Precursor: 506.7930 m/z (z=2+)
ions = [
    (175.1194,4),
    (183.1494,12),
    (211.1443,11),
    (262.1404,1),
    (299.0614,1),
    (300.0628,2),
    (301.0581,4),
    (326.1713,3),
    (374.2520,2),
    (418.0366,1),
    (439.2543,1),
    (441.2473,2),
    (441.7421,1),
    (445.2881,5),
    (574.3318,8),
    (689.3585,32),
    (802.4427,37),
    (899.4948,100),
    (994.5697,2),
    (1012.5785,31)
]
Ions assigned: y1 175.1194, y3 374.2520, y4 445.2881, y5 574.3318, y6 689.3585, y7 802.4427, y8 899.4948, b2 211.1443, b4 439.2543, y8-H2O++ 441.2473, y8-NH3++ 441.7421, a2 183.1494, precursor 1012.5785, internal-PLD 326.1713
Candidate: LPLDEAAKR (prob. 99%)
Precursor mass error: +0.2 ppm | Backbone bonds with an ion: 7 of 8 | Order taken from the database: A7-K8

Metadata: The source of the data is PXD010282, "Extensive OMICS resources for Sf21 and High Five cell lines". The study covers Spodoptera frugiperda and Trichoplusia ni. Conditions of this sample: strain: High Five; material: cells; extract: tryptic peptides, high pH reversed-phase prefractionated; method: MaxQuant Andromeda peak list, HCD FTMS. Digested with trypsin. Processing: isotope clusters collapsed and converted to charge 1; other peaks left as measured.